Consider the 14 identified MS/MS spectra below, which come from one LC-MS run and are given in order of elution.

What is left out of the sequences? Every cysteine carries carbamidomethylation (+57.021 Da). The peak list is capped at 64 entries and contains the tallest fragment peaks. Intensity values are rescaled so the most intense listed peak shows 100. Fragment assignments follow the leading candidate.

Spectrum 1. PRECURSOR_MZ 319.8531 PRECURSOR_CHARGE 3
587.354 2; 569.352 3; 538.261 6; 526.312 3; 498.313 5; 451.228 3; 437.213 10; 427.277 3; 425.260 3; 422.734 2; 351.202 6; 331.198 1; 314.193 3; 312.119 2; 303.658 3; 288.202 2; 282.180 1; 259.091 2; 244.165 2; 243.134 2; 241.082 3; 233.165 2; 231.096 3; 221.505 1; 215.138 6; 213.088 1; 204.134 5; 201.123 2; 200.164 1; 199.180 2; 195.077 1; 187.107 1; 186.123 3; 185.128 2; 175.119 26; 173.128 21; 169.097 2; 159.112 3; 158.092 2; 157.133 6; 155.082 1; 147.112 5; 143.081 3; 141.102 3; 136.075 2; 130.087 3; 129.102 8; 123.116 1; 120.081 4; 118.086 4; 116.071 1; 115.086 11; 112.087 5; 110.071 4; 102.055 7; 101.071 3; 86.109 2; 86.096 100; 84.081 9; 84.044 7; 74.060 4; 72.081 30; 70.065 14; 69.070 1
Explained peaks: {"175.119": "y1 +R", "422.734": "y7++", "243.134": "b2 +LE", "158.092": "y1-NH3", "314.193": "y2-NH3", "427.277": "y3-NH3", "498.313": "y4-NH3", "569.352": "y5-NH3", "215.138": "a2", "84.044": "immonium E-H2O", "86.096": "immonium L/I", "102.055": "immonium E", "112.087": "immonium R-NH3"}
Rank 1: LEEAALRR
Confidence: fairly confident, 85%
Other contenders: something unlisted, doubtful, 15%
Mods: none
Matched intensity: 44%
Bonds covered: 3 of 7
Protein match: PAT complex subunit CCDC47 (CCDC47, Q96A33)
Organism: Homo sapiens
Observed mass: 956.537 Da

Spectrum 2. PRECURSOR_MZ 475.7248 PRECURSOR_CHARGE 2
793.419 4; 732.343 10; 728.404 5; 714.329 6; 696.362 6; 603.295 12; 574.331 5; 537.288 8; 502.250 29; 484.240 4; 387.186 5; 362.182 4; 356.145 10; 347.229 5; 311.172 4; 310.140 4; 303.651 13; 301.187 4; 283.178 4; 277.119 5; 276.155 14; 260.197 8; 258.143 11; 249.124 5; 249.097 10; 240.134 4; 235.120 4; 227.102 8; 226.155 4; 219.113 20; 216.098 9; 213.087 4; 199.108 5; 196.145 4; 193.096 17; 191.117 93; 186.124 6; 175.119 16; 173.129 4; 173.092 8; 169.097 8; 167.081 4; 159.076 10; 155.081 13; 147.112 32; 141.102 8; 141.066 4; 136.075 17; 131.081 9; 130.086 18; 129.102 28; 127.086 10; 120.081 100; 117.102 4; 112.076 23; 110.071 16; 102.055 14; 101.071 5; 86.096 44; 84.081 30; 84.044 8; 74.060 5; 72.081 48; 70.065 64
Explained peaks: {"147.112": "y1 +K", "276.155": "y2 +E", "502.250": "y4 +PE", "603.295": "y5 +T", "732.343": "y6 +E", "219.113": "b2 +AF", "129.102": "y1-H2O", "130.086": "y1-NH3", "258.143": "y2-H2O", "387.186": "y3-H2O", "484.240": "y4-H2O", "714.329": "y6-H2O", "191.117": "a2", "199.108": "int TP", "227.102": "int PE", "249.124": "int FE-CO", "277.119": "int FE", "356.145": "int PEE", "70.065": "immonium P", "74.060": "immonium T", "84.044": "immonium E-H2O", "84.081": "immonium K-NH3", "102.055": "immonium E", "120.081": "immonium F"}
Rank 1: AFETPEEK
Confidence: confident, 99%
Other contenders: n/a
Mods: none
Matched intensity: 58%
Bonds covered: 5 of 7
Protein match: Splicing factor Cactin (CACTIN, Q8WUQ7)
Organism: Homo sapiens
Observed mass: 949.435 Da

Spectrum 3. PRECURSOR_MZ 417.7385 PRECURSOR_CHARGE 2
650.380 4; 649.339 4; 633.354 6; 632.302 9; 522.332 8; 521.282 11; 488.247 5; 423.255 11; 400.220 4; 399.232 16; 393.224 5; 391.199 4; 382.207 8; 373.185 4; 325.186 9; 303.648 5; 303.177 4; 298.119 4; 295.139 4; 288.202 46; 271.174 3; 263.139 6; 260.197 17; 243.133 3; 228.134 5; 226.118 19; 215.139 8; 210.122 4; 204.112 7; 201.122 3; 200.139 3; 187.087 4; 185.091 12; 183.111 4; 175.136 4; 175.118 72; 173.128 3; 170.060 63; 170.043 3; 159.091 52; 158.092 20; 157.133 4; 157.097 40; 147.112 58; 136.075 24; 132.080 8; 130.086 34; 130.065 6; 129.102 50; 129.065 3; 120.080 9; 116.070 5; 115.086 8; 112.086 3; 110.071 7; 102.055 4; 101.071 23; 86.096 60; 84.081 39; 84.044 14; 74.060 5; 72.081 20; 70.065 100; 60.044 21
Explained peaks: {"147.112": "y1 +K", "260.197": "y2 +L", "423.255": "y3 +Y", "522.332": "y4 +V", "650.380": "y5 +Q", "185.091": "b2 +SP", "129.102": "y1-H2O", "130.086": "y1-NH3", "633.354": "y5-NH3", "295.139": "b3-H2O", "60.044": "a1", "157.097": "a2", "200.139": "int QV-CO", "226.118": "int PQ", "228.134": "int QV", "263.139": "int VY", "325.186": "int PQV", "391.199": "int QVY", "488.247": "int PQVY", "70.065": "immonium P", "72.081": "immonium V", "84.044": "immonium Q-NH3", "84.081": "immonium K-NH3", "86.096": "immonium L/I", "101.071": "immonium Q", "136.075": "immonium Y"}
Rank 1: SPQVYLK
Confidence: confident, 98%
Other contenders: n/a
Mods: none
Matched intensity: 58%
Bonds covered: 5 of 6
Protein match: UBX domain-containing protein 8 (UBXN8, O00124)
Organism: Homo sapiens
Observed mass: 833.462 Da

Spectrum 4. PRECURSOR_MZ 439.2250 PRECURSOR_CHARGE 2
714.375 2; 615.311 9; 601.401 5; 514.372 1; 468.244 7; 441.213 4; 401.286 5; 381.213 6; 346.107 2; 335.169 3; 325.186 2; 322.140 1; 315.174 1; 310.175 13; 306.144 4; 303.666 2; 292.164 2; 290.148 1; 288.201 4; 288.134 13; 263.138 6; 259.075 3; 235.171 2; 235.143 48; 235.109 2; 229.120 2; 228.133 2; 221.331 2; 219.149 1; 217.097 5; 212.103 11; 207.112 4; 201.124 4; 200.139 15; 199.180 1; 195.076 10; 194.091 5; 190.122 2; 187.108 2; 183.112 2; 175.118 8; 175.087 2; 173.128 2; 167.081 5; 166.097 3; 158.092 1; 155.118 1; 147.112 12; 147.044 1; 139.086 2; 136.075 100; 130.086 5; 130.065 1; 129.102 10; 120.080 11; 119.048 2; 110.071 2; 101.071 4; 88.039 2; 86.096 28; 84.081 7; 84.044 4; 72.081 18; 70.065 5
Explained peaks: {"147.112": "y1 +K", "310.175": "y2 +Y", "381.213": "y3 +A", "468.244": "y4 +S", "615.311": "y5 +F", "714.375": "y6 +V", "263.138": "b2 +YV", "129.102": "y1-H2O", "130.086": "y1-NH3", "292.164": "y2-H2O", "235.143": "a2", "207.112": "int FS-CO", "217.097": "int FS-H2O", "235.109": "int FS", "288.134": "int FSA-H2O", "306.144": "int FSA", "322.140": "int SAY", "72.081": "immonium V", "84.081": "immonium K-NH3", "120.080": "immonium F", "136.075": "immonium Y"}
Rank 1: YVFSAYK
Confidence: confident, 99%
Other contenders: n/a
Mods: none
Matched intensity: 63%
Bonds covered: 6 of 6
Protein match: Polynucleotide 5'-hydroxyl-kinase NOL9 (NOL9, Q5SY16)
Organism: Homo sapiens
Observed mass: 876.435 Da

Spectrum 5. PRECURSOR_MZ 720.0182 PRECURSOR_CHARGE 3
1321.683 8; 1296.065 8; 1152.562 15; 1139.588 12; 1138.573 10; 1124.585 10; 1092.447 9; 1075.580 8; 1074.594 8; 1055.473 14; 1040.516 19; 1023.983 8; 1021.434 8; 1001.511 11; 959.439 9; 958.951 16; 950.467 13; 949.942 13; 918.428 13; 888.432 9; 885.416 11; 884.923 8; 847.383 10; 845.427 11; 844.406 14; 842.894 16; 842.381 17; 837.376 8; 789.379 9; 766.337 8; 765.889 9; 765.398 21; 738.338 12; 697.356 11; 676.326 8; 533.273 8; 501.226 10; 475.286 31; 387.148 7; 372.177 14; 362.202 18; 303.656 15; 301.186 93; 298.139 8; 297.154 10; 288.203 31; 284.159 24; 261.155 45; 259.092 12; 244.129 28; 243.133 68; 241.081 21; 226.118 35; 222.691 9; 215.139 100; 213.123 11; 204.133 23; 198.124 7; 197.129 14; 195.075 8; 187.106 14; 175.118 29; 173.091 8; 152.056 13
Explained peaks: {"261.155": "y2 +NK", "362.202": "y3 +T", "475.286": "y4 +L", "1321.683": "y11", "765.398": "y13++ +HA", "243.133": "b2 +LE", "372.177": "b3 +E", "501.226": "b4 +E", "766.337": "b6 +QH", "837.376": "b7 +A", "950.467": "b8 +L", "842.381": "b14++", "244.129": "y2-NH3", "173.091": "y3-NH3++", "884.923": "y15-H2O++", "885.416": "y15-NH3++", "949.942": "y16-NH3++", "215.139": "a2", "738.338": "a6"}
Rank 1: LEEEQHALFARDEDLTNK
Confidence: confident, 99%
Other contenders: n/a
Mods: none
Matched intensity: 40%
Bonds covered: 10 of 17
Protein match: Isoform 4 of Inhibitor of nuclear factor kappa-B kinase-interacting protein (IKBIP, Q70UQ0-4)
Organism: Homo sapiens
Observed mass: 2157.033 Da

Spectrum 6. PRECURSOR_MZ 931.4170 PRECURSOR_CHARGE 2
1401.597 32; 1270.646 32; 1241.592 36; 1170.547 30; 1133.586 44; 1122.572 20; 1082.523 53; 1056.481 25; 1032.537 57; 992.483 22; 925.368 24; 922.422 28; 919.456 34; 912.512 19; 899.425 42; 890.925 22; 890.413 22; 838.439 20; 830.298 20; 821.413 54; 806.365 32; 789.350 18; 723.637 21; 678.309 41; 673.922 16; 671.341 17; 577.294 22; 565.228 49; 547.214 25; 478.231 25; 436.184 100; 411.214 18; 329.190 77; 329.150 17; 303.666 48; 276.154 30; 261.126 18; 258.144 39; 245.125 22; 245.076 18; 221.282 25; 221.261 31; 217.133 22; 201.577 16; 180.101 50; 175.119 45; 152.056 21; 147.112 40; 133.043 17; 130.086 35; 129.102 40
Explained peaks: {"147.112": "y1 +K", "276.154": "y2 +E", "436.184": "y3 +C", "565.228": "y4 +E", "678.309": "y5 +L", "806.365": "y6 +Q", "919.456": "y7 +L", "1032.537": "y8 +L", "1133.586": "y9 +T", "1270.646": "y10 +H", "830.298": "b7", "129.102": "y1-H2O", "130.086": "y1-NH3", "258.144": "y2-H2O", "547.214": "y4-H2O", "789.350": "y6-NH3", "925.368": "b8-H2O", "922.422": "p-H2O++", "245.076": "int DE", "133.043": "immonium C(cam)"}
Rank 1: EADEM(+15.99)HTLLQLECEK
Confidence: confident, 99%
Other contenders: n/a
Mods: oxidation on M5
Matched intensity: 44%
Bonds covered: 10 of 14
Protein match: Kinectin (KTN1, Q86UP2)
Organism: Homo sapiens
Observed mass: 1860.819 Da

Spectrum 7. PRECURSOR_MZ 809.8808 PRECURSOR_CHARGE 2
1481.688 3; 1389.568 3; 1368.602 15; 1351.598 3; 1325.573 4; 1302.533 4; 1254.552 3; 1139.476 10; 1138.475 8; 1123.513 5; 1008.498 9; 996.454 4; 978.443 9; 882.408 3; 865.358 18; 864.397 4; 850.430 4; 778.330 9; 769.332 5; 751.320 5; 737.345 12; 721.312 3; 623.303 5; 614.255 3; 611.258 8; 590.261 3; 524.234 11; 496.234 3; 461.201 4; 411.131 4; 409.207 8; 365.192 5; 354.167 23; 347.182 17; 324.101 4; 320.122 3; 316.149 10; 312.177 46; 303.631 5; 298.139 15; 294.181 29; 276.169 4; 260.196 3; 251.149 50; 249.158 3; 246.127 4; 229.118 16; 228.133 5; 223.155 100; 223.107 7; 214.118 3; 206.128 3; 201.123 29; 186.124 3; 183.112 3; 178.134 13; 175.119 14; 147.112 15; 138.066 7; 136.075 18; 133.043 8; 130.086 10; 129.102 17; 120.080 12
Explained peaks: {"147.112": "y1 +K", "294.181": "y2 +F", "409.207": "y3 +D", "524.234": "y4 +D", "623.303": "y5 +V", "737.345": "y6 +N", "850.430": "y7 +I", "1008.498": "y9 +GT", "1123.513": "y10 +D", "1254.552": "y11 +M", "1368.602": "y12 +N", "1481.688": "y13 +I", "251.149": "b2 +HI", "365.192": "b3 +N", "496.234": "b4 +M", "611.258": "b5 +D", "769.332": "b7 +GT", "882.408": "b8 +I", "996.454": "b9 +N", "1325.573": "b12 +VDD", "129.102": "y1-H2O", "130.086": "y1-NH3", "276.169": "y2-H2O", "347.182": "b3-H2O", "751.320": "b7-H2O", "864.397": "b8-H2O", "978.443": "b9-H2O", "223.155": "a2", "186.124": "int NV-CO", "214.118": "int NV", "228.133": "int IN", "120.080": "immonium F"}
Rank 1: HINMDGTINVDDFK
Confidence: confident, 99%
Other contenders: n/a
Mods: none
Matched intensity: 56%
Bonds covered: 12 of 13
Protein match: U5 small nuclear ribonucleoprotein 200 kDa helicase (SNRNP200, O75643)
Organism: Homo sapiens
Observed mass: 1617.747 Da
Likely co-fragmented peptide: DLSYCLSGMYDHR, charge 2, m/z 808.84; its peaks: y1 175.119, b2 229.118, y2 312.177, b3 316.149, y6 778.330, y7 865.358, y9 1138.475

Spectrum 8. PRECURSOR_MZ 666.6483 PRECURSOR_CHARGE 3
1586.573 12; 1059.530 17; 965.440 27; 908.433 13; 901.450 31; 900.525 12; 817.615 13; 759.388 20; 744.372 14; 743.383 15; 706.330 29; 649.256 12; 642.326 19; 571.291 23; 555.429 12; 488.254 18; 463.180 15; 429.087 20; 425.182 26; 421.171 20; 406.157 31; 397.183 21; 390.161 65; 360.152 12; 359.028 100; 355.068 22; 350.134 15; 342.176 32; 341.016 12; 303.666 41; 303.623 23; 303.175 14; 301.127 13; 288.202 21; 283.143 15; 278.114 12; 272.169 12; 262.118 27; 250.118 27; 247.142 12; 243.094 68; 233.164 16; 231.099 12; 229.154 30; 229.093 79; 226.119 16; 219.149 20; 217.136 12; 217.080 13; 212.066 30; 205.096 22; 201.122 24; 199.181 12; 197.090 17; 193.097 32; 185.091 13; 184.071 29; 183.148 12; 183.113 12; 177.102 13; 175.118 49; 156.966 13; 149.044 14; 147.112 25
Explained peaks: {"175.118": "y1 +R", "303.175": "y2 +Q", "488.254": "y4 +NA", "706.330": "y6 +AM(+15.99)", "908.433": "y8 +TT", "965.440": "y9 +G", "229.093": "b2 +NN", "342.176": "b3 +I", "571.291": "y5-CH4SO", "642.326": "y6-CH4SO", "901.450": "y9-CH4SO", "212.066": "b2-NH3"}
Rank 1: NNIADYALSAGTTAM(+15.99)NAQR
Confidence: fairly confident, 90%
Other contenders: n/a
Mods: oxidation on M15
Matched intensity: 25%
Bonds covered: 8 of 18
Protein match: Midasin (MDN1, Q9NU22)
Organism: Homo sapiens
Observed mass: 1996.923 Da

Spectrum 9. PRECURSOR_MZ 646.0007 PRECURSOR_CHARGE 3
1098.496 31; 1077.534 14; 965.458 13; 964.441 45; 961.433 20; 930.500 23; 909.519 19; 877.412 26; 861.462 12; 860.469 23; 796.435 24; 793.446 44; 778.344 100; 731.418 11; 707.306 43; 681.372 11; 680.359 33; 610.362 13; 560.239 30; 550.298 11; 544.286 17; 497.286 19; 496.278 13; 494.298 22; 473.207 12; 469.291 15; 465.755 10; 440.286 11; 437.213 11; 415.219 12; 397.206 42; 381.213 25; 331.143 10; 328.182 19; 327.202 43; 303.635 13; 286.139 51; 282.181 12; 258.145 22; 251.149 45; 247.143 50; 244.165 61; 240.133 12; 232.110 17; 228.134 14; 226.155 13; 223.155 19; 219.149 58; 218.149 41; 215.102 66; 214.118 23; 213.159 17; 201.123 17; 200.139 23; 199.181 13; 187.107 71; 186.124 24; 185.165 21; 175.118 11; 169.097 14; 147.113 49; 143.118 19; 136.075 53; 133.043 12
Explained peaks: {"147.113": "y1 +K", "244.165": "y2 +P", "544.286": "y4 +YH", "961.433": "y8", "1098.496": "y9 +H", "286.139": "b3 +DGI", "226.155": "y2-H2O", "381.213": "b4-H2O", "258.145": "a3", "136.075": "immonium Y"}
Rank 1: DGIIVNIIHNTSDYHPK
Confidence: fairly confident, 90%
Other contenders: n/a
Mods: none
Matched intensity: 20%
Bonds covered: 6 of 16
Protein match: TBC1 domain family member 31 (TBC1D31, Q96DN5)
Organism: Homo sapiens
Observed mass: 1934.980 Da
Likely co-fragmented peptide: VFLHLADIYAK, charge 2, m/z 645.37; its peaks: y2 218.149, b2 247.143, y4 494.298, b4 497.286, y6 680.359, y7 793.446, b7 796.435, b8 909.519, y8 930.500

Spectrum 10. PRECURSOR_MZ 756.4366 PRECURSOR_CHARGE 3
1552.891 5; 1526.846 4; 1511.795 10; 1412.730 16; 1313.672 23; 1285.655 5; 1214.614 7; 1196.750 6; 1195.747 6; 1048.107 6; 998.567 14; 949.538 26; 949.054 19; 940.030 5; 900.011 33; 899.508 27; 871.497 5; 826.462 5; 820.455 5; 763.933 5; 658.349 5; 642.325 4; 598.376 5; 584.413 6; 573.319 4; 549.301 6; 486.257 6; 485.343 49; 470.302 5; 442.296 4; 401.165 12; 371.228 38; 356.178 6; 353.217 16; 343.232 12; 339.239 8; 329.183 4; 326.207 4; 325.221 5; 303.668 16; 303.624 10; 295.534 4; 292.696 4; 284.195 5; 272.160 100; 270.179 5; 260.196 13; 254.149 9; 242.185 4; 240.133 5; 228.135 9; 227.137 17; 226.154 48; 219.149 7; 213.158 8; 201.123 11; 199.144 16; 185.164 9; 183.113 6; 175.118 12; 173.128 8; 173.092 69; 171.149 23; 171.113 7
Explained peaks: {"260.196": "y2 +LK", "485.343": "y4 +PK", "584.413": "y5 +V", "1195.747": "y10", "598.376": "y10++", "1526.846": "y13 +TDD", "763.933": "y13++", "899.508": "y16++ +GTI", "998.567": "y18++ +VV", "1048.107": "y19++ +V", "173.092": "b2 +TA", "272.160": "b3 +V", "371.228": "b4 +V", "470.302": "b5 +V", "242.185": "y2-H2O", "284.195": "y5-NH3++", "940.030": "y17-H2O++", "254.149": "b3-H2O", "353.217": "b4-H2O", "343.232": "a4", "171.113": "int AV", "171.149": "int VV-CO", "199.144": "int VV", "226.154": "int PK", "228.135": "int VQ", "270.179": "int AVV", "325.221": "int VPK", "339.239": "int PKL", "900.011": "y16++ M+1", "1196.750": "y10 M+1"}
Rank 1: TAVVVGTITDDVRVQEVPKLK
Confidence: fairly confident, 90%
Other contenders: n/a
Mods: none
Matched intensity: 65%
Bonds covered: 9 of 20
Protein match: Large ribosomal subunit protein eL18 (RPL18, Q07020)
Organism: Homo sapiens
Observed mass: 2266.288 Da

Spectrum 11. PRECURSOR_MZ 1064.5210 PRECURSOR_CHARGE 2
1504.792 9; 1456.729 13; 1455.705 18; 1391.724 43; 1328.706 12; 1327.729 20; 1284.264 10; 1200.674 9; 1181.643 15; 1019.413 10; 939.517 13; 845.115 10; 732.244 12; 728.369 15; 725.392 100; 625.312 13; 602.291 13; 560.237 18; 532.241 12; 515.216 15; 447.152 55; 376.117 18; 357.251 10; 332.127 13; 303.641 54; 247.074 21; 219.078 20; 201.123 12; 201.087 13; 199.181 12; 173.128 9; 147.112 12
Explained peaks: {"147.112": "y1 +K", "625.312": "y5", "1455.705": "y12", "728.369": "y12++", "247.074": "b2 +DM", "376.117": "b3 +E", "447.152": "b4 +A", "560.237": "b5 +L", "1391.724": "y12-CH4SO", "1504.792": "y13-CH4SO", "219.078": "a2", "532.241": "a5", "332.127": "int MEA"}
Rank 1: DMEALLPLM(+15.99)NM(+15.99)VIYSIDK
Confidence: fairly confident, 90%
Other contenders: n/a
Mods: oxidation on M9 and oxidation on M11
Matched intensity: 43%
Bonds covered: 7 of 17
Protein match: PAT complex subunit CCDC47 (CCDC47, Q96A33)
Organism: Homo sapiens
Observed mass: 2127.027 Da

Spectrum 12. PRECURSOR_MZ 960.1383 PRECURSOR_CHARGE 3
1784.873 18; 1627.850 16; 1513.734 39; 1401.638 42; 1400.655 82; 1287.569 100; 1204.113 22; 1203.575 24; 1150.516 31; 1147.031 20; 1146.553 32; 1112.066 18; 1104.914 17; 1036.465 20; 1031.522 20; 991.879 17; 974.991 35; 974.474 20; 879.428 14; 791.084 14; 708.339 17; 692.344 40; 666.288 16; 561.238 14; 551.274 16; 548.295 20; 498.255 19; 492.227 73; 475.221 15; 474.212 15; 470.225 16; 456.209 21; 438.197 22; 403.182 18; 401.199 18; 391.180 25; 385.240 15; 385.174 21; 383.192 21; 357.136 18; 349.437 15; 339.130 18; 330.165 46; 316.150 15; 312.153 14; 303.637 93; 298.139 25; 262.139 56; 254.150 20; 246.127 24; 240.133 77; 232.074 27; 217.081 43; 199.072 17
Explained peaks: {"262.139": "y2 +DK", "391.180": "y3 +E", "492.227": "y4 +T", "692.344": "y6 +TV", "1150.516": "y10", "1287.569": "y11 +H", "1400.655": "y12 +L", "1513.734": "y13 +I", "1784.873": "y16 +SAL", "974.474": "y17++ +Y", "1146.553": "y20++ +ACI", "474.212": "b5", "240.133": "b3-H2O", "456.209": "b5-H2O", "199.072": "int SE-H2O", "217.081": "int SE", "232.074": "int AC", "298.139": "int VSE-H2O", "312.153": "int SEL-H2O", "316.150": "int VSE", "330.165": "int SEL", "401.199": "int SELA", "403.182": "int SVSE"}
Rank 1: ASVSELACIYSALILHDDEVTVTEDK
Confidence: fairly confident, 90%
Other contenders: n/a
Mods: only the fixed ones
Matched intensity: 56%
Bonds covered: 12 of 25
Protein match: Large ribosomal subunit protein P1 (RPLP1, P05386)
Organism: Homo sapiens
Observed mass: 2877.393 Da

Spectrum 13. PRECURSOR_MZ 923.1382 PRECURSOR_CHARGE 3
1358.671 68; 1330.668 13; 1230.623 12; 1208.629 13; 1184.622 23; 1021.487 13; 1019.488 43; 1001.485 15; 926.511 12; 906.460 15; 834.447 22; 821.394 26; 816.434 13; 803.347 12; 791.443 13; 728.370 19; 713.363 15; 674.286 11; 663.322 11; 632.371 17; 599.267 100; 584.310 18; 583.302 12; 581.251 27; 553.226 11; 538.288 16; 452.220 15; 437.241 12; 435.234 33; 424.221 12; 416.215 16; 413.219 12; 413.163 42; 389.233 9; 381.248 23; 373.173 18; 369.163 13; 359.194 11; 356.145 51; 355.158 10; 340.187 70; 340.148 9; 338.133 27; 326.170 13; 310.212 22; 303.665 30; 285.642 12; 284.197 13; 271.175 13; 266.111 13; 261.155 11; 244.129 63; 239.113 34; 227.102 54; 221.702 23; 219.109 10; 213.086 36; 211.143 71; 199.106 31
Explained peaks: {"244.129": "y3 +GPA", "373.173": "y4 +E", "599.267": "y6 +PE", "239.113": "b2 +TH", "435.234": "b4 +PV", "663.322": "b6 +PM", "821.394": "b8 +GT", "1019.488": "b10 +PT", "1358.671": "b13 +PLE", "728.370": "b14++ +P", "834.447": "b16++ +LV", "926.511": "b18++ +AL", "355.158": "y4-H2O", "581.251": "y6-H2O", "1001.485": "b10-H2O", "1330.668": "b26-H2O++", "284.197": "int LVA", "310.212": "int PLV", "338.133": "int PEE-H2O", "340.187": "int PLE", "356.145": "int PEE", "381.248": "int PLVA", "413.163": "int PEEG", "437.241": "int PLEP", "538.288": "int PTPLE"}
Rank 1: THPVPMGTPTPLEPLVALLGM(+15.99)PEEGPA
Confidence: fairly confident, 90%
Other contenders: n/a
Mods: oxidation on M21
Matched intensity: 56%
Bonds covered: 12 of 26
Protein match: Zinc finger protein 668 (ZNF668, Q96K58)
Organism: Homo sapiens
Observed mass: 2766.393 Da

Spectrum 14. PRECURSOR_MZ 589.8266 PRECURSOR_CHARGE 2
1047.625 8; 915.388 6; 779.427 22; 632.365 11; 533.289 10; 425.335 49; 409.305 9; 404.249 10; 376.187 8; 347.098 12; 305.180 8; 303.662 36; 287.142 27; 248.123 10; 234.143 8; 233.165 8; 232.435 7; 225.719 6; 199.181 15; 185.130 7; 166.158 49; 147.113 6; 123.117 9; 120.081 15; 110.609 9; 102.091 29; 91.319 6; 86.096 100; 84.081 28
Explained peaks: {"147.113": "y1 +K", "234.143": "y2 +S", "305.180": "y3 +A", "404.249": "y4 +V", "533.289": "y5 +E", "632.365": "y6 +V", "779.427": "y7 +F", "287.142": "b2 +(+42.01)-ML", "376.187": "int FVE", "84.081": "immonium K-NH3", "86.096": "immonium L/I", "120.081": "immonium F"}
Rank 1: (+42.01)-MLLFVEVASK
Confidence: confident, 99%
Other contenders: n/a
Mods: acetylation on the N-terminus
Matched intensity: 48%
Bonds covered: 8 of 9
Protein match: Isoform 2 of La-related protein 4 (LARP4, Q71RC2-2)
Organism: Homo sapiens
Observed mass: 1177.639 Da

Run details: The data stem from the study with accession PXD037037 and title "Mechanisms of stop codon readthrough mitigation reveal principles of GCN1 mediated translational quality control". Species in the dataset: Caenorhabditis elegans and Homo sapiens. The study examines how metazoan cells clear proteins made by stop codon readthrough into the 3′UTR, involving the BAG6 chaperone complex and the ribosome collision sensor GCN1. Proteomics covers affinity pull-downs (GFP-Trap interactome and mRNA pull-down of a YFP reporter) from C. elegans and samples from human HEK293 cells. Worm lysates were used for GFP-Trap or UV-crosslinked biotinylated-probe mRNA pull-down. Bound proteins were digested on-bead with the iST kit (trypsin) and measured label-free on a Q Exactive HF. Proteolysis was carried out with trypsin. Mass spectrometer: Q Exactive HF. Fragmentation method: HCD.